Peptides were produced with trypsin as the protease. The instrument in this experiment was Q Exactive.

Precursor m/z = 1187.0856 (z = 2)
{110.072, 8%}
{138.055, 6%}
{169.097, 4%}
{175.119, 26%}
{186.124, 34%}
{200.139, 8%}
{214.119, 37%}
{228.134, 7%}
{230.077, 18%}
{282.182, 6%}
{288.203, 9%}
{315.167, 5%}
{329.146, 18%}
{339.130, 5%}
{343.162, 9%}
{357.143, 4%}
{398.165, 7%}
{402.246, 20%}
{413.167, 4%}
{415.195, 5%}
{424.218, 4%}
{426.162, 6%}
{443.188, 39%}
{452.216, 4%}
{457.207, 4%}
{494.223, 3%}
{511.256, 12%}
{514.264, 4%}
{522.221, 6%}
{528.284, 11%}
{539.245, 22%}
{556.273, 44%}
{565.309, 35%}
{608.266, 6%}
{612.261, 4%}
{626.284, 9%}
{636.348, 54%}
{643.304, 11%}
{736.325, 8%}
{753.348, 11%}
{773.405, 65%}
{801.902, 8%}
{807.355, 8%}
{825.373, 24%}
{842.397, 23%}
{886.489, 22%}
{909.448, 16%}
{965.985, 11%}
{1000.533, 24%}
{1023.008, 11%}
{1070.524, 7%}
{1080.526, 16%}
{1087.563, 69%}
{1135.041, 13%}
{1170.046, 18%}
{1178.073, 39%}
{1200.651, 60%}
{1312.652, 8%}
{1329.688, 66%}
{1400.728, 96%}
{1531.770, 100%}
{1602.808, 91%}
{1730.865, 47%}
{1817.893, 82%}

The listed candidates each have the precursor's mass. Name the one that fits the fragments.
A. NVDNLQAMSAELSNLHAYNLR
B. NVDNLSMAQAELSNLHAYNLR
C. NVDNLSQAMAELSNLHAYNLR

Answer C: NVDNLSQAMAELSNLHAYNLR.

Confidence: 99%
Identified fragments:
110.07 immonium H
175.12 y1
186.12 a2
200.14 int. NL-CO
214.12 b2
228.13 int. NL
230.08 int. DN
288.20 y2
315.17 int. NLS
329.15 b3
343.16 int. DNL
402.25 y3
415.20 a4
426.16 b4-NH3
443.19 b4
539.25 b5-NH3
556.27 b5
565.31 y4
626.28 b6-NH3
636.35 y5
643.30 b6
753.35 b7-H2O
773.41 y6
801.90 y14^2
825.37 b8-NH3
842.40 b8
886.49 y7
909.45 y16^2
965.99 y17^2
1000.53 y8
1023.01 y18^2
1080.53 y19^2
1087.56 y9
1178.07 precursor-H2O^2
1200.65 y10
1312.65 y11-NH3
1329.69 y11
1400.73 y12
1531.77 y13
1602.81 y14
1730.87 y15
1817.89 y16